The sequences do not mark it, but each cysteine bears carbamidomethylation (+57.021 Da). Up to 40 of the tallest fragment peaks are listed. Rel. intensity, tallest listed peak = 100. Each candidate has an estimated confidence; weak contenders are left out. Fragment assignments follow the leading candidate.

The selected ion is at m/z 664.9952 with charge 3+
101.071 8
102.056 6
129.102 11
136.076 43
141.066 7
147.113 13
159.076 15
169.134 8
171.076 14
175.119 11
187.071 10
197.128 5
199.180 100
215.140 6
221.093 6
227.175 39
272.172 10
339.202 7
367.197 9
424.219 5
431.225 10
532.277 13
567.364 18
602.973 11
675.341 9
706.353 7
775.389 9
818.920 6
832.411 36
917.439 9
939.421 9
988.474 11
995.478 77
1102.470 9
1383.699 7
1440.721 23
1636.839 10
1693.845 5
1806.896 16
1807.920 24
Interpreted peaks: immonium Q 101.07; immonium E 102.06; a2 159.08; y1 175.12; b2 187.07; int. P[Oxidation]GPV 367.20; int. P[Oxidation]GPVG 424.22; y19+++ 602.97; y6 675.34; y17++ 818.92; y9 917.44; y10 988.47; y14 1383.70; y15 1440.72; y17 1636.84; y18 1693.85; y19 1806.90
Proposed peptides:
1. GEP[Oxidation]GPVGPQGLAGNAGEEGKR (confidence 40%)

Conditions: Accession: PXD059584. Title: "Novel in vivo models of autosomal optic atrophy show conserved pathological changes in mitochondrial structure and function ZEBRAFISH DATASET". Origin (species): Danio rerio. Recorded for this sample: material: larval heads. Digestion protease: trypsin. Acquired on Q Exactive. Peaks come from MaxQuant's processed lists, in which most multiply charged fragments are given as 1+.